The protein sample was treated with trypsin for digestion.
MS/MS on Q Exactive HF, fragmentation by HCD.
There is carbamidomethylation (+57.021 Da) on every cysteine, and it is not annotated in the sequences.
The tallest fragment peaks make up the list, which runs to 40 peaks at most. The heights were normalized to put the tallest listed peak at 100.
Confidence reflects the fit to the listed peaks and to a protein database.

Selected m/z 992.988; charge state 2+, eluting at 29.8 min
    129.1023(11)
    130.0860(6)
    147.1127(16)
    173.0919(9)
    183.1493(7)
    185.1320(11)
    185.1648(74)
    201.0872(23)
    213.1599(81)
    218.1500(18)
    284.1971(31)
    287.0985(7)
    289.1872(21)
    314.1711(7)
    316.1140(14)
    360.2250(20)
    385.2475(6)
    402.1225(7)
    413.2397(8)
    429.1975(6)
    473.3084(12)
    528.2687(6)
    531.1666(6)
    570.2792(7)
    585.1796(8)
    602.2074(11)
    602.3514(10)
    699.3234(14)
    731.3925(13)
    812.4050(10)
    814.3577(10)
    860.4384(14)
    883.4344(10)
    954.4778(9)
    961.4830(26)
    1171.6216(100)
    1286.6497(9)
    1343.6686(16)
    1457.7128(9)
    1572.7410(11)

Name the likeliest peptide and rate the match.
- VLAEDNGDPLTEEELAAAK [99%]

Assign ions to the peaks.
129.10 (y1-H2O) | 130.09 (y1-NH3) | 147.11 (y1) | 173.09 (int(AE-CO)) | 185.16 (a2) | 201.09 (int(AE)) | 213.16 (b2) | 218.15 (y2) | 284.20 (b3) | 287.10 (int(DNG)) | 289.19 (y3) | 314.17 (int(LAE)) | 316.11 (int(AED)) | 360.23 (y4) | 385.25 (a4) | 402.12 (int(DNGD)) | 413.24 (b4) | 429.20 (int(LAED)) | 473.31 (y5) | 528.27 (b5) | 570.28 (int(PLTEE)) | 602.35 (y6) | 699.32 (int(PLTEEE)) | 731.39 (y7) | 814.36 (b8) | 860.44 (y8) | 961.48 (y9) | 1171.62 (y11) | 1286.65 (y12) | 1343.67 (y13) | 1457.71 (y14) | 1572.74 (y15)

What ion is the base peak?
m/z 1171.6216 is due to y11, that is, the last 11 residues (PLTEEELAAAK), charge 1+.

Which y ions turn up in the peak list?
y1, y2, y3, y4, y5, y6, y7, y8, y9, y11, y12, y13, y14 and y15.

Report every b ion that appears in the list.
b2, b3, b4, b5 and b8.

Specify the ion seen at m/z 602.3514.
The signal at m/z 602.3514 corresponds to y6, namely the last 6 residues (ELAAAK), charge 1+.